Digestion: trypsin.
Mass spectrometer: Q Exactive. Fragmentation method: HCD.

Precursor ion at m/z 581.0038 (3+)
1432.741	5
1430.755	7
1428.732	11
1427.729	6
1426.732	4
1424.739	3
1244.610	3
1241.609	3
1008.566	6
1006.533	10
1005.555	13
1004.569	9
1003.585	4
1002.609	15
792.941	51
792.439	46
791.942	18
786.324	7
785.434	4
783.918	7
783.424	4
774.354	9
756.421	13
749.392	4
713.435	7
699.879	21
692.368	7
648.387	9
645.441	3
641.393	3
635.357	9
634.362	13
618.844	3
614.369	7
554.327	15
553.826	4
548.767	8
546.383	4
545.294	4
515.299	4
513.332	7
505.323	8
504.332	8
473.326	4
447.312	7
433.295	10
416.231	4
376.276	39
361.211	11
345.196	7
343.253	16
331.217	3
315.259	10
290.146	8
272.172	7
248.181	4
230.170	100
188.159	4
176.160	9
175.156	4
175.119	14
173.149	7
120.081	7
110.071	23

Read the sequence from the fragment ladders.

The precursor at m/z 581.0038 with charge 3+ has a neutral mass of 1739.990 Da.

Starting from water plus a proton (19.018), the y series reads from the C-terminus:
y1 376.276: +357.258 = K(+229.16)
y2 505.323: +129.047 = E
y3 634.362: +129.039 = E
y4 749.392: +115.030 = D
Step from the last y ion to MH+: 991.60 = an unresolved gap

For the b series, read from the N-terminus and start from a proton (1.007):
b1 343.253: +342.246 = L/I with the terminal +229.16
b3 635.357: +292.104 = a gap that fits E + Y (order open)

Across the two ladders, b 635.357 to the complement of y 749.392: 357.26 = K(+229.16)

Result: (+229.16)-L(292.104 Da)K(+229.16)DEEK(+229.16), incomplete where a mass is shown. L is written for L/I.

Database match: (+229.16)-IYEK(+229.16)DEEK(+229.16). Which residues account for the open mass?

The gap of 292.104 is YE, calculated 292.106.
The peptide's calculated mass is 1739.991 Da.

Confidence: firm
Interpreted peaks: y1 +K(+229.16) (376.276), y2 +E (505.323), y3 +E (634.362), y4 +D (749.392), y5^2+ +K(+229.16) (553.826), y7^2+ +YE (699.879), b1 +(+229.16)-I (343.253), b3 +YE (635.357), b5^2+ +K(+229.16)D (554.327), b6^2+ +E (618.844), a1 (315.259), cleaved tag (230.170)
Further peaks fit a co-eluting peptide: (+229.16)-DAVVVAK(+229.16), 2+, precursor 580.38. Ions: b2 (416.231), y2 (447.312), b3 (515.299), y3 (546.383), b4 (614.369), b5 (713.435)